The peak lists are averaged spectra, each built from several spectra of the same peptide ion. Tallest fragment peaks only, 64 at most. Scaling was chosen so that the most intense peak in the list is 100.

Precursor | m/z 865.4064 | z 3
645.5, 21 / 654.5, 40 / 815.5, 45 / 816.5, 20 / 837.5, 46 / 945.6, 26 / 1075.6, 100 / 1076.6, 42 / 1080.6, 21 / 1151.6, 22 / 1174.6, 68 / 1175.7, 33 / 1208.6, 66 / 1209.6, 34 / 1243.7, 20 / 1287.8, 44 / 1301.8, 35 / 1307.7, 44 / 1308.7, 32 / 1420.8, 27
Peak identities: 1075.6: y9+; 1174.6: y10+; 1208.6: b12+; 837.5: b7+; 815.5: y7+; 1307.7: b13+; 1287.8: y11+; 1076.6: y9+ M+1; 654.5: b13++; 1209.6: b12+ M+1; 1175.7: y10+ M+1; 1308.7: b13+ M+1; 1420.8: b14+; 1151.6: b11+; 645.5: b13-H2O++; 1080.6: b10+; 816.5: y7+ M+1
Best match: DRDGFVM[+15.9949]GEGAGVLVMESLEHAMK, 90%
Modifications: oxidation on M7
Molecular formula: C109H176N30O37S3
Intensity explained: 90%
Bond coverage: 8 of 23
Residues whose order the peaks leave open: D1-M7, G8-G10, M16-E17, S18-K24

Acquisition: Source organism: Zea mays. The method of fragmentation was HCD. Fragment masses are of low resolution, good to about 0.5 m/z.